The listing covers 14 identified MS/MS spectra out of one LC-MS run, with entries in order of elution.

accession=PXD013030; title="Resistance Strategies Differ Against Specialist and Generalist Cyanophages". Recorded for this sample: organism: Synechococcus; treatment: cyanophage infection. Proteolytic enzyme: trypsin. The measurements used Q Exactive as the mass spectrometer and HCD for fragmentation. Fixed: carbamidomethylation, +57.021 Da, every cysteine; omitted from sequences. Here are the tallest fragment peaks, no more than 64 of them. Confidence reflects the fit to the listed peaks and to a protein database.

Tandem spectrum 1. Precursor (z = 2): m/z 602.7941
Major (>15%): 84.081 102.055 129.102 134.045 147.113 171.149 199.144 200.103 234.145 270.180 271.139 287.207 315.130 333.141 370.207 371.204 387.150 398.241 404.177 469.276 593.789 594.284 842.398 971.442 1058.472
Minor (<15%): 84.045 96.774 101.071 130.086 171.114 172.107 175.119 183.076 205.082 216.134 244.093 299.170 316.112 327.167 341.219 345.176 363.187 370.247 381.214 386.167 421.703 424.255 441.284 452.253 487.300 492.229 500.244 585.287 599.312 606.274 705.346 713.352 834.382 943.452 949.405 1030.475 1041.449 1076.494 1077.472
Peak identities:
147.113: y1 +K
234.145: y2 +S
363.187: y3 +E
492.229: y4 +E
606.274: y5 +N
705.346: y6 +V
834.382: y7 +E
949.405: y8 +D
371.204: b3 +RVD
500.244: b4 +E
599.312: b5 +V
713.352: b6 +N
842.398: b7 +E
421.703: b7²⁺
971.442: b8 +E
1058.472: b9 +S
129.102: y1-H2O
130.086: y1-NH3
216.134: y2-H2O
345.176: y3-H2O
1030.475: y9-H2O
1041.449: b9-NH3
943.452: a8
593.789: precursor-H2O²⁺
594.284: precursor-NH3²⁺
84.045: imm(E-H2O)
84.081: imm(K-NH3)
102.055: imm(E)
Top candidate: RVDEVNEESK
Probability correct: 99%

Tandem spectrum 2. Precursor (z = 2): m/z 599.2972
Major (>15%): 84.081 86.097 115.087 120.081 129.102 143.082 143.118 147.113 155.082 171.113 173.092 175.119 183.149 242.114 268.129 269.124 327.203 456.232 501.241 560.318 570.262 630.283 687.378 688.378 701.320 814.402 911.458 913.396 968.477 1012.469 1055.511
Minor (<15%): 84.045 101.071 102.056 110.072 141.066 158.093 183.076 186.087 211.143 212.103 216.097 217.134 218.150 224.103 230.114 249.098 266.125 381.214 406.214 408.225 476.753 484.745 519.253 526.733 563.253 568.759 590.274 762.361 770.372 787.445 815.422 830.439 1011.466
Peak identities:
175.119: y1 +R
501.241: y4 +PND
630.283: y5 +E
701.320: y6 +A
814.402: y7 +I
911.458: y8 +P
456.232: y8²⁺
968.477: y9 +G
484.745: y9²⁺
1055.511: y10 +S
143.082: b2 +AA
230.114: b3 +S
158.093: y1-NH3
519.253: y10-H2O²⁺
212.103: b3-H2O
269.124: b4-H2O
115.087: a2
155.082: internal GP
183.149: internal PI-CO
211.143: internal PI
216.097: internal ASG
224.103: internal SGP-H2O
242.114: internal SGP
84.045: imm(E-H2O)
86.097: imm(L/I)
102.056: imm(E)
Top candidate: AASGPIAEPNDR
Probability correct: 99%

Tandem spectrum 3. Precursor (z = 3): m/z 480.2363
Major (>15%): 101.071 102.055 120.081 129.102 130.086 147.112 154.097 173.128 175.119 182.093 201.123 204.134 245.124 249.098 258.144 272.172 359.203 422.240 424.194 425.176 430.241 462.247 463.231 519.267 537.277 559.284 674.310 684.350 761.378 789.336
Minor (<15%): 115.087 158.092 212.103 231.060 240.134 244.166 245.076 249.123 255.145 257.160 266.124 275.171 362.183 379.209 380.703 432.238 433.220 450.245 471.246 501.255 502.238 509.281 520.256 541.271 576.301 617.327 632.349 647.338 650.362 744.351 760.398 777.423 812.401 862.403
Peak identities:
175.119: y1 +R
272.172: y2 +P
359.203: y3 +S
430.241: y4 +A
559.284: y5 +E
674.310: y6 +D
789.336: y7 +D
266.124: b2 +QH
379.209: b3 +L
450.245: b4 +A
537.277: b5 +S
650.362: b6 +L
158.092: y1-NH3
255.145: y2-NH3
541.271: y5-H2O
249.098: b2-NH3
362.183: b3-NH3
432.238: b4-H2O
433.220: b4-NH3
519.267: b5-H2O
520.256: b5-NH3
632.349: b6-H2O
862.403: b8-H2O
101.071: a1
509.281: a5
173.128: internal SL-CO
201.123: internal SL
231.060: internal DD
245.076: internal DE
102.055: imm(E)
Top candidate: QHLASLDDEASPR
Probability correct: 99%

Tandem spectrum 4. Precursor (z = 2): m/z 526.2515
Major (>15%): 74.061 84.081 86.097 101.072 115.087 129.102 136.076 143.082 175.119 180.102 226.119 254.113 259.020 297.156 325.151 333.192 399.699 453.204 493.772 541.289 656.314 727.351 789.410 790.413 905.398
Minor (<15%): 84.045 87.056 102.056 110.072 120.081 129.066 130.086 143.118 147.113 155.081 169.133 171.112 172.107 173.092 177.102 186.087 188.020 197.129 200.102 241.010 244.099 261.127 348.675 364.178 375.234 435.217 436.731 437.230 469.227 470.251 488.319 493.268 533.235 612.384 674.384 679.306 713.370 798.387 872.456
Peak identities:
147.113: y1 +K
333.192: y2 +W
470.251: y3 +H
541.289: y4 +A
656.314: y5 +D
727.351: y6 +A
364.178: y6²⁺
798.387: y7 +A
399.699: y7²⁺
435.217: y8²⁺ +A
254.113: b3 +[Gln->pyro-Glu]-QAA
325.151: b4 +A
905.398: b9
129.102: y1-H2O
130.086: y1-NH3
84.045: a1
155.081: a2
226.119: a3
297.156: a4
84.081: imm(K-NH3)
101.072: imm(Q)
110.072: imm(H)
Top candidate: [Gln->pyro-Glu]-QAAAADAHWK
Probability correct: 99%

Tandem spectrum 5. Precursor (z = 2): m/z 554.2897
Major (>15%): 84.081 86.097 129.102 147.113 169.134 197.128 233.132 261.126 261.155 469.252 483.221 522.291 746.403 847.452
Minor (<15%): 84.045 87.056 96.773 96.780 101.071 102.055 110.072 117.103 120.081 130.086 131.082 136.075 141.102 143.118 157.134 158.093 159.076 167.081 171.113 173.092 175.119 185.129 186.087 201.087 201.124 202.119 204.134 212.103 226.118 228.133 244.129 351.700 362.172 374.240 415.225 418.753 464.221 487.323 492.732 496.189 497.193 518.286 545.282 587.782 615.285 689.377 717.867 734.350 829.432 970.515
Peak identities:
147.113: y1 +K
261.155: y2 +N
374.240: y3 +L
487.323: y4 +L
689.377: y6 +SD
746.403: y7 +G
847.452: y8 +T
261.126: b2 +M[Oxidation]L
362.172: b3 +T
129.102: y1-H2O
130.086: y1-NH3
244.129: y2-NH3
829.432: y8-H2O
415.225: y8-H2O²⁺
197.128: b2-CH4SO
233.132: a2
522.291: precursor-CH4SO²⁺
545.282: precursor-H2O²⁺
131.082: internal TG-CO
159.076: internal TG
228.133: internal LN
84.081: imm(K-NH3)
86.097: imm(L/I)
87.056: imm(N)
Top candidate: M[Oxidation]LTGSDLLNK
Probability correct: 99%

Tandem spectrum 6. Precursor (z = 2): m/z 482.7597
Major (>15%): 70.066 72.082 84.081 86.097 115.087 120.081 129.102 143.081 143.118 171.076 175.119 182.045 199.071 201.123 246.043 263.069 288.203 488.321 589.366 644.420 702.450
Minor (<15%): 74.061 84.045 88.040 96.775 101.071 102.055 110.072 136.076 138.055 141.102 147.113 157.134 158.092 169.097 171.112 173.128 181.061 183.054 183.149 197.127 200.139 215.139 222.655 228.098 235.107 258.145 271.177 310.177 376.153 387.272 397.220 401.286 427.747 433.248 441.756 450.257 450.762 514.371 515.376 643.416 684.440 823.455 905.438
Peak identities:
175.119: y1 +R
288.203: y2 +L
401.286: y3 +L
488.321: y4 +S
589.366: y5 +T
702.450: y6 +L
263.069: b2 +M[Oxidation]D
376.153: b3 +L
158.092: y1-NH3
271.177: y2-NH3
684.440: y6-H2O
199.071: b2-CH4SO
450.762: precursor-CH4SO²⁺
74.061: imm(T)
86.097: imm(L/I)
88.040: imm(D)
Top candidate: M[Oxidation]DLTSLLR
Probability correct: 99%

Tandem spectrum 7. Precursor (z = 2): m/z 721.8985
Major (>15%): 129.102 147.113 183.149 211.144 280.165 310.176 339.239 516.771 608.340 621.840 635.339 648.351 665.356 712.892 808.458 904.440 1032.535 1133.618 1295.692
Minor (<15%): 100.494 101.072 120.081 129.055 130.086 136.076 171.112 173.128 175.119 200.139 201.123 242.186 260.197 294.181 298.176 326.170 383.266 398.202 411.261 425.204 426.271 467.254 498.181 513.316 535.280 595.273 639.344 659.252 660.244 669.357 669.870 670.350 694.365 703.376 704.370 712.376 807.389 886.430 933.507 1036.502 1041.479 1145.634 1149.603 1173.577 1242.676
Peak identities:
147.113: y1 +K
310.176: y2 +Y
425.204: y3 +D
635.339: y5 +PI
807.389: y7 +GD
904.440: y8 +P
1032.535: y9 +K
516.771: y9²⁺
1242.676: y11 +PI
621.840: y11²⁺
665.356: y12²⁺ +S
201.123: b2 +LS
298.176: b3 +P
411.261: b4 +I
808.458: b8
1133.618: b11 +PID
129.102: y1-H2O
130.086: y1-NH3
886.430: y8-H2O
280.165: b3-H2O
173.128: a2
383.266: a4
712.892: precursor-H2O²⁺
183.149: internal PI-CO
211.144: internal PI
242.186: internal IK
326.170: internal DPI
339.239: internal PIK
398.202: internal KPGD
426.271: internal SPIK
595.273: internal PGDPID
608.340: internal PIKPGD
136.076: imm(Y)
Top candidate: LSPIKPGDPIDYK
Probability correct: 99%

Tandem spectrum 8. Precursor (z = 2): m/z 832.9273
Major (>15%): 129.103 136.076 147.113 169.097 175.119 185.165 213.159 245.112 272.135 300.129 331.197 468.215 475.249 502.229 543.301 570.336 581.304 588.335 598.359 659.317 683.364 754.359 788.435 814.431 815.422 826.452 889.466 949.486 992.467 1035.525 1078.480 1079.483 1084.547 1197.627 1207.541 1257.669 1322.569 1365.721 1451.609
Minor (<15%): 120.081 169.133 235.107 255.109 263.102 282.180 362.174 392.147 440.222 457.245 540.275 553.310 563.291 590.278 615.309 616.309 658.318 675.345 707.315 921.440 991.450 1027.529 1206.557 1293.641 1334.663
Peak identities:
147.113: y1 +K
331.197: y3 +PS
598.359: y6 +PAV
826.452: y8 +PM
1027.529: y11 +GGS
1084.547: y12 +G
1197.627: y13 +I
1365.721: y15 +PA
683.364: y15²⁺
300.129: b5
468.215: b7 +PA
581.304: b8 +I
1334.663: b17
129.103: y1-H2O
563.291: b8-H2O
272.135: a5
440.222: a7
553.310: a8
282.180: internal PAI
Top candidate: GGGGAPAIGGGSPMPAVPSK
Probability correct: 90%

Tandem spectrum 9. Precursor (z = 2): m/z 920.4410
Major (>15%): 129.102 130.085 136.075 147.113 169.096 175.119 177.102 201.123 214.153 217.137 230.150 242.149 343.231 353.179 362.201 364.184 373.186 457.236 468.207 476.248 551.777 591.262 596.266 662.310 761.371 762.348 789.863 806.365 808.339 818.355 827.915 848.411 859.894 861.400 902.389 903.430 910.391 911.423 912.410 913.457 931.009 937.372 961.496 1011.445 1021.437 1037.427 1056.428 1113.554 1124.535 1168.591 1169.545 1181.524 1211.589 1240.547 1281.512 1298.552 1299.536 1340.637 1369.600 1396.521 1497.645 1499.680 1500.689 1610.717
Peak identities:
147.113: y1 +K
1056.428: y9
1240.547: y11 +AI
1369.600: y12 +E
1497.645: y13 +Q
1610.717: y14 +L
230.150: b2 +TK
343.231: b3 +L
129.102: y1-H2O
130.085: y1-NH3
861.400: y15-NH3²⁺
911.423: precursor-H2O²⁺
136.075: imm(Y)
Top candidate: TKLQEAINAEDYDAMK
Probability correct: 90%
Another precursor seems to contribute: MIQQESYLSVADNSGAK, charge 2, m/z 920.94; its peaks: y4 362.201, y5 476.248, y7 662.310, y9 848.411, y10 961.496, y12 1211.589, y13 1340.637

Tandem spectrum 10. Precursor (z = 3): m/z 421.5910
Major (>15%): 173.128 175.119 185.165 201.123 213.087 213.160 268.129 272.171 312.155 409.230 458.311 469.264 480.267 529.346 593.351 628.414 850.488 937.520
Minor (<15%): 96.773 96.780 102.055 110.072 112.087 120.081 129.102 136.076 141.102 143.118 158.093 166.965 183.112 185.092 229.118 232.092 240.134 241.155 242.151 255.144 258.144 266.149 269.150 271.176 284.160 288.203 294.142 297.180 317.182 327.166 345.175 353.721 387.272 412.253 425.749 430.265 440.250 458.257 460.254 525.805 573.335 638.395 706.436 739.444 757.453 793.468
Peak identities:
175.119: y1 +R
272.171: y2 +P
409.230: y3 +H
480.267: y4 +A
593.351: y5 +L
297.180: y5²⁺
706.436: y6 +L
353.721: y6²⁺
793.468: y7 +S
850.488: y8 +G
425.749: y8²⁺
937.520: y9 +S
469.264: y9²⁺
525.805: y10²⁺ +L
213.160: b2 +LV
158.093: y1-NH3
255.144: y2-NH3
460.254: y9-H2O²⁺
185.165: a2
173.128: internal LS-CO
183.112: internal LS-H2O
201.123: internal LS
232.092: internal SGS
240.134: internal LSG-H2O
258.144: internal LSG
345.175: internal LSGS
110.072: imm(H)
112.087: imm(R-NH3)
Top candidate: LVLSGSLLAHPR
Probability correct: 99%

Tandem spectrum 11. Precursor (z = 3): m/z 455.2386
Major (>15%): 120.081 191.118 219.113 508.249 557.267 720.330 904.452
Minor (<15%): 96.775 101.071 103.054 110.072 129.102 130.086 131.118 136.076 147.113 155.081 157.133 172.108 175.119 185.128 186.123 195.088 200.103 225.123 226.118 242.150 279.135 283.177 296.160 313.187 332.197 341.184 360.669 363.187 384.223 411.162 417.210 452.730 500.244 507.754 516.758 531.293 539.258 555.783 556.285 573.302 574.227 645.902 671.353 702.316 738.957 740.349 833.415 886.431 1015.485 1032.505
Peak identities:
147.113: y1 +K
363.187: y3 +SE
500.244: y4 +H
557.267: y5 +G
279.135: y5²⁺
720.330: y6 +Y
360.669: y6²⁺
833.415: y7 +L
417.210: y7²⁺
904.452: y8 +A
452.730: y8²⁺
1032.505: y9 +Q
516.758: y9²⁺
573.302: y10²⁺ +L
219.113: b2 +FA
332.197: b3 +L
531.293: b5 +QA
129.102: y1-H2O
130.086: y1-NH3
539.258: y5-H2O
702.316: y6-H2O
1015.485: y9-NH3
507.754: y9-H2O²⁺
508.249: y9-NH3²⁺
191.118: a2
157.133: internal AL-CO
172.108: internal QA-CO
185.128: internal AL
195.088: internal GH
200.103: internal QA
242.150: internal LQ
313.187: internal ALQ
384.223: internal ALQA
411.162: internal GHSE
101.071: imm(Q)
110.072: imm(H)
120.081: imm(F)
136.076: imm(Y)
Top candidate: FALQALYGHSEK
Probability correct: 99%

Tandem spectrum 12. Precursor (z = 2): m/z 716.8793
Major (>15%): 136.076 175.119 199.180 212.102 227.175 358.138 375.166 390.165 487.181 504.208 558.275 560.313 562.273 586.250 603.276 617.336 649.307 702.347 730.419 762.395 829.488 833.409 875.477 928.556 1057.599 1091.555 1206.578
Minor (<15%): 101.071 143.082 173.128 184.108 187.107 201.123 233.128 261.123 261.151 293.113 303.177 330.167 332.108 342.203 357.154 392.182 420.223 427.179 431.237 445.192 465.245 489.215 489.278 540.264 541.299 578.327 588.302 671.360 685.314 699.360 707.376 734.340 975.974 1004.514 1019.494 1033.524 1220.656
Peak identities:
175.119: y1 +R
303.177: y2 +Q
431.237: y3 +Q
562.273: y4 +M
649.307: y5 +S
762.395: y6 +L
875.477: y7 +L
1004.514: y8 +E
1091.555: y9 +S
1206.578: y10 +D
227.175: b2 +IL
342.203: b3 +D
558.275: b5 +SE
671.360: b6 +L
540.264: b5-H2O
199.180: a2
330.167: internal SEL
332.108: internal DSE
445.192: internal LDSE
101.071: imm(Q)
Top candidate: ILDSELLSMQQR
Probability correct: 99%
Another precursor seems to contribute: NPYEVVIGAGGLSR, charge 2, m/z 716.38; its peaks: b2 212.102, b3 375.166, y5 489.278, b4 504.208, y6 560.313, b5 603.276, y7 617.336, b6 702.347, y8 730.419, y9 829.488, y10 928.556, y11 1057.599, y12 1220.656

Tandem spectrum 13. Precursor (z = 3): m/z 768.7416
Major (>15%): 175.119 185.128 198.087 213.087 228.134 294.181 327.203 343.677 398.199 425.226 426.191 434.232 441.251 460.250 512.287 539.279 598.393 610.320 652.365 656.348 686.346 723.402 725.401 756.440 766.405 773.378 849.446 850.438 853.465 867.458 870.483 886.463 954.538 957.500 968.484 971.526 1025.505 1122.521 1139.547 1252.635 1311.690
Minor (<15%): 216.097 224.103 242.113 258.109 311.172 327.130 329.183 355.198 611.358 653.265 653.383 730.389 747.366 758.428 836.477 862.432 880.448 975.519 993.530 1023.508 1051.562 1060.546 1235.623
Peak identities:
175.119: y1 +R
460.250: y4 +GLD
686.346: y6 +PE
343.677: y6²⁺
773.378: y7 +S
886.463: y8 +L
957.500: y9 +A
1311.690: y13
656.348: y13²⁺
880.448: b9
993.530: b10 +L
258.109: b3-H2O
862.432: b9-H2O
975.519: b10-H2O
224.103: internal PSG-H2O
242.113: internal PSG
329.183: internal SGIA
355.198: internal LPSG
Top candidate: TSSLASSFVLPSGIALSPEGLDR
Probability correct: 90%
Another precursor seems to contribute: ALPDGGVIINTLNGDQNVAFFK, charge 3, m/z 768.41; its peaks: b2 185.128, y2 294.181, y3 441.251, y4 512.287, b7 610.320, y5 611.358, b8 723.402, y6 725.401, y8 968.484, y9 1025.505, y10 1139.547, y11 1252.635

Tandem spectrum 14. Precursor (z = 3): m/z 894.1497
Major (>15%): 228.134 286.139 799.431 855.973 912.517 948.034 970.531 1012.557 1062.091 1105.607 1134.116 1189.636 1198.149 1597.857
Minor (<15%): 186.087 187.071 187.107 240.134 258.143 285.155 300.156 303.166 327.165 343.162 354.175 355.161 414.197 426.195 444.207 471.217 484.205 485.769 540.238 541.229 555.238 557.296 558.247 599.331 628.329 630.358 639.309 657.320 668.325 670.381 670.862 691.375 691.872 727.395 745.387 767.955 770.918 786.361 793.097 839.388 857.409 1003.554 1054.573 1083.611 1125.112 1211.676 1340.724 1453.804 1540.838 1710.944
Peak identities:
630.358: y5
745.387: y6 +D
970.531: y8 +PK
485.769: y8²⁺
1083.611: y9 +L
1211.676: y10 +Q
670.862: y11²⁺ +E
1453.804: y12 +L
1540.838: y13 +S
770.918: y13²⁺
1597.857: y14 +G
799.431: y14²⁺
1710.944: y15 +L
855.973: y15²⁺
912.517: y16²⁺ +I
948.034: y17²⁺ +A
1012.557: y18²⁺ +E
1062.091: y19²⁺ +V
1105.607: y20²⁺ +S
1134.116: y21²⁺ +G
1198.149: y22²⁺ +Q
187.071: b2 +AD
286.139: b3 +V
414.197: b4 +Q
471.217: b5 +G
558.247: b6 +S
657.320: b7 +V
786.361: b8 +E
857.409: b9 +A
1003.554: y18-H2O²⁺
1125.112: y21-H2O²⁺
1189.636: y22-NH3²⁺
540.238: b6-H2O
541.229: b6-NH3
639.309: b7-H2O
839.388: b9-H2O
258.143: a3
186.087: internal QG
187.107: internal SV
228.134: internal VQ
285.155: internal VQG
300.156: internal VEA
343.162: internal DVQ
Top candidate: ADVQGSVEAILGSLEQLPKDEVQVR
Probability correct: 90%